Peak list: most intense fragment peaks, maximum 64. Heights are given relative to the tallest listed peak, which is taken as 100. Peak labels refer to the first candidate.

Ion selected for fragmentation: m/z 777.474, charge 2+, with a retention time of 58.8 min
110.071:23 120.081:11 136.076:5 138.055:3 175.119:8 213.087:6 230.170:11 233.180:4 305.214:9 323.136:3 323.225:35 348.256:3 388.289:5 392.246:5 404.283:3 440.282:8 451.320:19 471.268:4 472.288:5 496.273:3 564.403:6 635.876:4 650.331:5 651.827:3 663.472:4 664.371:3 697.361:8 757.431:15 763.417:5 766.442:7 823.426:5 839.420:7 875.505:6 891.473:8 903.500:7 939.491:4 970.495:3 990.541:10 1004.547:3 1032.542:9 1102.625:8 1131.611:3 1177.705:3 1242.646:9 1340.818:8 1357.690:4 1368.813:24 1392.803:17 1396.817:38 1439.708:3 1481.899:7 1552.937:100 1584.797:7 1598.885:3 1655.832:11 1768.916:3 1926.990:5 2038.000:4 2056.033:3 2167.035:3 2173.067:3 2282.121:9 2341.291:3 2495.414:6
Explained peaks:
451.32 y1 +K[TMTpro]
564.40 y2 +I
663.47 y3 +V
392.25 b1 +[TMTpro]-S
650.33 b3 +EE
763.42 b4 +L
891.47 b5 +Q
990.54 b6 +V
305.21 intact tag
Best match: [TMTpro]-SEELQVIK[TMTpro] - 90%
Modified residues: a TMTpro tag on the N-terminus and a TMTpro tag on K8; Elemental formula: C57[13C]14H122N12[15N]4O21; Backbone bonds with an ion: 6 of 7; Neutral mass: 1552.933 Da; Residues whose order the peaks leave open: none

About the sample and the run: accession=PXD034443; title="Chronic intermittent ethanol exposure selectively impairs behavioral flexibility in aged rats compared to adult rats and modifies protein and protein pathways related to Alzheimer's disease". Sampled organism(s): Rattus norvegicus. Experimental condition: material: hippocampus; time: young adult (8 weeks old at start); tmt mix: ethanol gavage and water gavage rats; fraction: 23. The peptides come from proteins digested with trypsin. Note that the instrument was Q Exactive HF.